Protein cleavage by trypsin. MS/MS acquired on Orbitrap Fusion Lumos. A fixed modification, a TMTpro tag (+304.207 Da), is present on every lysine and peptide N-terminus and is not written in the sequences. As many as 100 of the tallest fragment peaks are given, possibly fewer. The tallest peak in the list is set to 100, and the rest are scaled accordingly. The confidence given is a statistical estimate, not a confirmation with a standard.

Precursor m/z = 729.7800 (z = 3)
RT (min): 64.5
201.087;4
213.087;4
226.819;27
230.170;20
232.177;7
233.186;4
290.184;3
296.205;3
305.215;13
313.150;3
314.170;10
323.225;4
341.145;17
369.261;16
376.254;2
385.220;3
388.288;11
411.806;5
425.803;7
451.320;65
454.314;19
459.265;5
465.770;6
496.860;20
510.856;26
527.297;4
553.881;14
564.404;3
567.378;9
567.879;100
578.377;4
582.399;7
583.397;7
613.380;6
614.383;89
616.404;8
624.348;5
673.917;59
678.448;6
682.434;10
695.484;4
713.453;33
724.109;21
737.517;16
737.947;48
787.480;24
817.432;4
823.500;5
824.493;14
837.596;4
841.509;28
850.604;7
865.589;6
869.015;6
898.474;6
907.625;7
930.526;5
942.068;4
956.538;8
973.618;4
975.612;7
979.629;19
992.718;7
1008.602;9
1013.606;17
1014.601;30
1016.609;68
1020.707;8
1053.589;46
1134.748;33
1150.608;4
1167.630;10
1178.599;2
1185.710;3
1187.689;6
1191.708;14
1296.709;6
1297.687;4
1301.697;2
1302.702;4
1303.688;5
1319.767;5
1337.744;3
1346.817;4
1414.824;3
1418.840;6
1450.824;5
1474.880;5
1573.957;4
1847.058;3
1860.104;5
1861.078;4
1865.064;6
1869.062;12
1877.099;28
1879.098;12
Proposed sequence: KLGLNPDQVYK
Estimated probability: 0.99
Mods: only the fixed ones
Monoisotopic mass: 2186.3245 Da
Bonds covered: 10 of 10
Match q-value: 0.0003
Neutral mass: 2186.318 Da
Residues the ladder does not order: none
What each peak is:
internal-PD: 213.087
tag ion: 305.215
internal-PDQ: 341.145
b1++: 369.261
b2++: 425.803
y1+: 451.320
b3++: 454.314
b4++: 510.856
y6++: 527.297
b5++: 567.879
y2+: 614.383
b6++: 616.404
b7++: 673.917
y3+: 713.453
p-NH3+++: 724.109
b1+: 737.517
b8++: 737.947
b9++: 787.480
y4-H2O+: 823.500
y4+: 841.509
b2+: 850.604
b10++: 869.015
b3+: 907.625
y5+: 956.538
b4+: 1020.707
y6+: 1053.589
b5+: 1134.748
y7-NH3+: 1150.608
y7+: 1167.630
y9+: 1337.744
b7+: 1346.817
y10+: 1450.824
b8+: 1474.880
b9+: 1573.957